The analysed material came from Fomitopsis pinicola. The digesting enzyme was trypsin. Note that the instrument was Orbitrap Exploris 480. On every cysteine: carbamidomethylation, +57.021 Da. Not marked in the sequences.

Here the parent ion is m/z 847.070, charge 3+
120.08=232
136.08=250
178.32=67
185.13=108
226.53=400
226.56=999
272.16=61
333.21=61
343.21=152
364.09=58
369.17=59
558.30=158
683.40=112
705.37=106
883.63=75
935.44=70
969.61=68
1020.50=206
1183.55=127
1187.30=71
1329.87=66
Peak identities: {"343.21": "y3", "558.30": "y5", "705.37": "y6", "1020.50": "y9", "1183.55": "y10", "185.13": "b2", "120.08": "Imm-F", "136.08": "Imm-Y"}
Proposed sequence: LAFYTNQSGVQFYSNNFSQPAR - 90%
Molecular formula: C115H163N31O35 | Calculated monoisotopic mass: 2538.1928 Da | Matched intensity: 38% | Backbone bonds with an ion: 6 of 21 | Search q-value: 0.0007 | From protein: Galactose mutarotase-like protein (FOMPIDRAFT_1155225, S8ER19)